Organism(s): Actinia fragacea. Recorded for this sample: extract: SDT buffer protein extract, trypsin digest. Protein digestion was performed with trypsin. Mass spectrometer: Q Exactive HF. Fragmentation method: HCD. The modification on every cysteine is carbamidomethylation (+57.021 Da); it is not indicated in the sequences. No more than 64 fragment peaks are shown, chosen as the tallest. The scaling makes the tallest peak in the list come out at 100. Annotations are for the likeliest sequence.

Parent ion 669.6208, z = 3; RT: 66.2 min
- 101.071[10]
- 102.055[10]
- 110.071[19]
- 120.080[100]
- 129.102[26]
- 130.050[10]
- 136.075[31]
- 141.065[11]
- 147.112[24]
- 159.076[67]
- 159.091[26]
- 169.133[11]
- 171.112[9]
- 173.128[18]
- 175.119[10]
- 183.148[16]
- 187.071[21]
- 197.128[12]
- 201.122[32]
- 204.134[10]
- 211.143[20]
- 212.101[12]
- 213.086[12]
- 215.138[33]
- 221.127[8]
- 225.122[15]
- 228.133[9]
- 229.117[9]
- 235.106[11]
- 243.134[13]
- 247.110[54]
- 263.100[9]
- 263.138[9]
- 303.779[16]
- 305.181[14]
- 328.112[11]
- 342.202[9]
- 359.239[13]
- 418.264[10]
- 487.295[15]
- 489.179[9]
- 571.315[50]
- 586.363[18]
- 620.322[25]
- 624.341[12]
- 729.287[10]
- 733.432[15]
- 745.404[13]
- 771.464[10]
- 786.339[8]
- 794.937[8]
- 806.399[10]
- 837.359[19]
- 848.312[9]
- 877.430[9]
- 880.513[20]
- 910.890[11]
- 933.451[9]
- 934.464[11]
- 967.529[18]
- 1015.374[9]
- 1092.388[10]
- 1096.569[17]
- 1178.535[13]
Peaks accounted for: immonium Q (101.071); immonium H (110.071); immonium F (120.080); y(1)-H2O+ (129.102); y(1)+ (147.112); a(2)+ (159.076); immonium W (159.091); b(2)+ (187.071); y(4)-NH3++ (201.122); y(2)+ (204.134); y(3)+ (305.181); y(4)+ (418.264); y(6)+ (620.322); y(7)+ (806.399); y(14)++ (837.359); y(8)+ (877.430); y(15)++ (910.890); b(8)+ (1015.374); y(10)+ (1178.535)
Peptide call: DAFDQDHWDAWSDLTGK (0.99)
Formula: C89H119N23O31
Calculated mass: 2005.8442 Da
Error: -1.8 ppm
Explained intensity: 41%
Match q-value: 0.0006
Observed mass: 2005.841 Da
Cleavage: one end was not made by the enzyme
Order not fixed by the main ion series: D1-A2, D4-H7, S12-D13